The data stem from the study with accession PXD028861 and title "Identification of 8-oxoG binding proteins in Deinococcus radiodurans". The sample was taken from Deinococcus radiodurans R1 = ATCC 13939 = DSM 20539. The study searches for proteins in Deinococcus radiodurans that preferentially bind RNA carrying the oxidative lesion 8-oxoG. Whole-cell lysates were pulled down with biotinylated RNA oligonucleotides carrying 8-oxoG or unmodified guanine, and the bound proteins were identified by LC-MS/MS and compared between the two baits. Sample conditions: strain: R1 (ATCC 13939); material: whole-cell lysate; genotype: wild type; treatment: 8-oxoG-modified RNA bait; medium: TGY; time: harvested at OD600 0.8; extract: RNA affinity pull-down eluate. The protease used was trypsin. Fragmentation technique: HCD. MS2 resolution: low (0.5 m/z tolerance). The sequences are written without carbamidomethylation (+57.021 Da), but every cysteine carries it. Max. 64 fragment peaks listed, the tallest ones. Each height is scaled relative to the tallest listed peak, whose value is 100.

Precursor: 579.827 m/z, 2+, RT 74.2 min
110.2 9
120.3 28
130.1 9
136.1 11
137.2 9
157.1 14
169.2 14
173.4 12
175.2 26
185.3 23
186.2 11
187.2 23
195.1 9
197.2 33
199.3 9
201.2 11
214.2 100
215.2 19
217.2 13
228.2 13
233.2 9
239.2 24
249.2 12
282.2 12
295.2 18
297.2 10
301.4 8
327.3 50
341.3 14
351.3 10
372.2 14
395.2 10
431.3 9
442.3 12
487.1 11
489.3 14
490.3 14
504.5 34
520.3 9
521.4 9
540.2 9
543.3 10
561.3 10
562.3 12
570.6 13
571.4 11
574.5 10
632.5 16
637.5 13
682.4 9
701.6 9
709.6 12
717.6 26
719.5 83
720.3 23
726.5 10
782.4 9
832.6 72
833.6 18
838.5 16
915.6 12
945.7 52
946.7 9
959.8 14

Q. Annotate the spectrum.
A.
m/z 214.2: b2
m/z 719.5: y6
m/z 832.6: y7
m/z 945.7: y8
m/z 327.3: b3
m/z 504.5: y4
m/z 197.2: b2-NH3
m/z 175.2: y1
m/z 833.6: y7 13C
m/z 632.5: y5
m/z 637.5: b6-H2O
m/z 946.7: y8 13C

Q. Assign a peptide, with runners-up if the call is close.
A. VNLLSQLSER (99%)

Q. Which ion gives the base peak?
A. Ion: b2. m/z: 214.2. Corresponds to the first 2 residues (VN), charge 1+.